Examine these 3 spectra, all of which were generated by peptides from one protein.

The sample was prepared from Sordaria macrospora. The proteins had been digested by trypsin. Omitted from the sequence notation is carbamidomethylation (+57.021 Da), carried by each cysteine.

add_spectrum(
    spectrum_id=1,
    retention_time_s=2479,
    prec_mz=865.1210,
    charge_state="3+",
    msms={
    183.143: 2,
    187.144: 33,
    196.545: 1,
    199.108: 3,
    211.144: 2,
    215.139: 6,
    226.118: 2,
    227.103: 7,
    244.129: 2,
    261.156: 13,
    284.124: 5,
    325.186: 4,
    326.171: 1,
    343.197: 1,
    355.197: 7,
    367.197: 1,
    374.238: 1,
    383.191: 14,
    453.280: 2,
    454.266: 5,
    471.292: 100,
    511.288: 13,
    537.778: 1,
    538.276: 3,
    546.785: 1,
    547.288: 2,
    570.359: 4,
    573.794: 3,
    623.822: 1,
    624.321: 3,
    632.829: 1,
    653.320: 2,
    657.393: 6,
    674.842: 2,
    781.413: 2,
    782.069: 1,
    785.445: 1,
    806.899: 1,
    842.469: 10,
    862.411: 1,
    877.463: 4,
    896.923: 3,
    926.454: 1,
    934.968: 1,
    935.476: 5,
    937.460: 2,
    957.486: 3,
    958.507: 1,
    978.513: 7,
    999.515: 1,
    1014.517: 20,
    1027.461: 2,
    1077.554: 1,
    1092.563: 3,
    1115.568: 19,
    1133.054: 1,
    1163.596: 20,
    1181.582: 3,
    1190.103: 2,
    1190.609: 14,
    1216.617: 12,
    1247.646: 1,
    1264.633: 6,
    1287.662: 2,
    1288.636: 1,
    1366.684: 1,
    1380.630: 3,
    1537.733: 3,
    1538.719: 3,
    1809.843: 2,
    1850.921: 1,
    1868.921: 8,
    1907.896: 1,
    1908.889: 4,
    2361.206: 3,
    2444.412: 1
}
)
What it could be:
* TIPEGVKPPTATNATTGDGQSVPLNK: 0.99
Fragment assignments:
| m/z | ion |
|---|---|
| 261.156 | y2 |
| 374.238 | y3 |
| 471.292 | y4 |
| 570.359 | y5 |
| 657.393 | y6 |
| 785.445 | y7 |
| 842.469 | y8 |
| 957.486 | y9 |
| 1014.517 | y10 |
| 1115.568 | y11 |
| 1216.617 | y12 |
| 1287.662 | y13 |
| 1868.921 | y19 |
| 934.968 | y19²⁺ |
| 1190.103 | y24²⁺ |
| 215.139 | b2 |
| 244.129 | y2-NH3 |
| 453.280 | y4-H2O |
| 454.266 | y4-NH3 |
| 1850.921 | y19-H2O |
| 926.454 | y19-NH3²⁺ |
| 1133.054 | y23-NH3²⁺ |
| 2361.206 | y24-H2O |
| 1181.582 | y24-NH3²⁺ |
| 781.413 | b16-H2O²⁺ |
| 187.144 | a2 |
| 199.108 | int. PT |
| 211.144 | int. IP |
| 227.103 | int. PE |
| 284.124 | int. PEG |
| 325.186 | int. PLN |
| 367.197 | int. PPTA |
| 383.191 | int. PEGV |
| 511.288 | int. PEGVK |

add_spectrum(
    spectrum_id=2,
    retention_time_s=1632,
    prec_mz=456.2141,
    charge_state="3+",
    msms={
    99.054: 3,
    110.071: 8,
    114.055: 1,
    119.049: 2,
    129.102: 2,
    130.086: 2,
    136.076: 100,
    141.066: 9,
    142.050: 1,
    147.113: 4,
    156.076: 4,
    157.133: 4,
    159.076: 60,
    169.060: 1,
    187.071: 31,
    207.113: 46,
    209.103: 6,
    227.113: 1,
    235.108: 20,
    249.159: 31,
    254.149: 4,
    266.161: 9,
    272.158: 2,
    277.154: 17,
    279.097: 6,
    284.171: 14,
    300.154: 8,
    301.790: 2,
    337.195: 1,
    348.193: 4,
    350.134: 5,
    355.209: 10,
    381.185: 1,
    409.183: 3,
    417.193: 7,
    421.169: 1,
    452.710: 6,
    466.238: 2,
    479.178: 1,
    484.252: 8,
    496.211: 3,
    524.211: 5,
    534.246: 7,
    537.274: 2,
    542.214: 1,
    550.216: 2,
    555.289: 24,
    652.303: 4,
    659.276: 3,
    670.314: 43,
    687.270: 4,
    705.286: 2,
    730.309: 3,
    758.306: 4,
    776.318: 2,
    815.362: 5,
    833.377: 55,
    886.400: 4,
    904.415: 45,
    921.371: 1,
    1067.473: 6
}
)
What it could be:
* DALYAYDAEAHK: 0.99
Fragment assignments:
| m/z | ion |
|---|---|
| 147.113 | y1 |
| 284.171 | y2 |
| 355.209 | y3 |
| 484.252 | y4 |
| 555.289 | y5 |
| 670.314 | y6 |
| 833.377 | y7 |
| 417.193 | y7²⁺ |
| 904.415 | y8 |
| 452.710 | y8²⁺ |
| 1067.473 | y9 |
| 187.071 | b2 |
| 300.154 | b3 |
| 129.102 | y1-H2O |
| 130.086 | y1-NH3 |
| 266.161 | y2-H2O |
| 337.195 | y3-H2O |
| 466.238 | y4-H2O |
| 537.274 | y5-H2O |
| 652.303 | y6-H2O |
| 815.362 | y7-H2O |
| 886.400 | y8-H2O |
| 169.060 | b2-H2O |
| 159.076 | a2 |
| 272.158 | a3 |
| 207.113 | int. YA-CO |
| 209.103 | int. AH |
| 235.108 | int. YA |
| 249.159 | int. LY-CO |
| 277.154 | int. LY |
| 279.097 | int. YD |
| 348.193 | int. ALY |
| 350.134 | int. AYD |
| 409.183 | int. AEAH |
| 421.169 | int. AYDA |
| 479.178 | int. YDAE |
| 110.071 | Imm-H |
| 136.076 | Imm-Y |

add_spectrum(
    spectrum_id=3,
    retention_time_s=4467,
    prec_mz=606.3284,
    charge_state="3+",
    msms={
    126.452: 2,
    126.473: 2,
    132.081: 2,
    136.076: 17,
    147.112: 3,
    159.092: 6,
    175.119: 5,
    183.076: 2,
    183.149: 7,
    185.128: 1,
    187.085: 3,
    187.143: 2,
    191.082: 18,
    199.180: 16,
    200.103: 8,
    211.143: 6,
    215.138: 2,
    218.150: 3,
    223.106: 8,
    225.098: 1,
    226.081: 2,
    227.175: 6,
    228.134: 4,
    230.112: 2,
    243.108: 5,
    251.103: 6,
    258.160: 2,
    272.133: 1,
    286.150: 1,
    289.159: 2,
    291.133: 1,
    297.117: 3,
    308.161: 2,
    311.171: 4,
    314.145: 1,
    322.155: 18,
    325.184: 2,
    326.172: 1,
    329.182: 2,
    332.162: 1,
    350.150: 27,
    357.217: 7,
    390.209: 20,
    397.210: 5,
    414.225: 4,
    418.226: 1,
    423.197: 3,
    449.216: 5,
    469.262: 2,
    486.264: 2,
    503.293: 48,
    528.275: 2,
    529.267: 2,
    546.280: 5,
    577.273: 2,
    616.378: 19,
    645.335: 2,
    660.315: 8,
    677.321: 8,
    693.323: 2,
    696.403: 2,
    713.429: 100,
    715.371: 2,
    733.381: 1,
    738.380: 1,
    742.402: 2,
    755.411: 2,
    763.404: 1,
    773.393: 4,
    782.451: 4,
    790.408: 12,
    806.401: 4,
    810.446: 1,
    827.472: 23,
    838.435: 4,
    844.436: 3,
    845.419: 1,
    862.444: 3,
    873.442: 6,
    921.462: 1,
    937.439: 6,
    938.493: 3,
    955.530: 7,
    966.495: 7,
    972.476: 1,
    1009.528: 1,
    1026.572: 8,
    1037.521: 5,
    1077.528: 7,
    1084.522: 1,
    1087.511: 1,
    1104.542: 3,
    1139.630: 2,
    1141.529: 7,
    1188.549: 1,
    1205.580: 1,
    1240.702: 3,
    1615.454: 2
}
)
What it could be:
* YWVQTLAQNPLLTNR: 0.99
Fragment assignments:
| m/z | ion |
|---|---|
| 175.119 | y1 |
| 289.159 | y2 |
| 390.209 | y3 |
| 503.293 | y4 |
| 616.378 | y5 |
| 713.429 | y6 |
| 357.217 | y6²⁺ |
| 827.472 | y7 |
| 955.530 | y8 |
| 1026.572 | y9 |
| 1240.702 | y11 |
| 350.150 | b2 |
| 449.216 | b3 |
| 577.273 | b4 |
| 862.444 | b7 |
| 1104.542 | b9 |
| 272.133 | y2-NH3 |
| 486.264 | y4-NH3 |
| 696.403 | y6-NH3 |
| 810.446 | y7-NH3 |
| 938.493 | y8-NH3 |
| 469.262 | y8-H2O²⁺ |
| 1009.528 | y9-NH3 |
| 660.315 | b5-H2O |
| 773.393 | b6-H2O |
| 844.436 | b7-H2O |
| 845.419 | b7-NH3 |
| 1087.511 | b9-NH3 |
| 322.155 | a2 |
| 183.149 | int. PL-CO |
| 185.128 | int. LA |
| 187.143 | int. TL-CO |
| 200.103 | int. AQ |
| 211.143 | int. PL |
| 215.138 | int. TL |
| 228.134 | int. VQ |
| 230.112 | int. QT |
| 243.108 | int. QN |
| 311.171 | int. VQT-H2O |
| 314.145 | int. AQN |
| 325.184 | int. NPL |
| 329.182 | int. VQT |
| 136.076 | Imm-Y |
| 159.092 | Imm-W |
Further peaks fit a co-eluting peptide: IISYAQGFM[Oxidation]LMQEAAK (3+, m/z 606.30): y1 147.112, y2 218.150, b2 227.175, y4 418.226, b7 733.381, y7 790.408, y10 1141.529

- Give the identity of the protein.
  COP9 signalosome complex subunit 5 (SMACR_01901, A0A8S8ZX12).

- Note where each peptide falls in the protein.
  DALYAYDAEAHK (15-26), TIPEGVKPPTATNATTGDGQSVPLNK (177-202), YWVQTLAQNPLLTNR (237-251).

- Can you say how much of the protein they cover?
  In residues: 53 of 331, or 16%.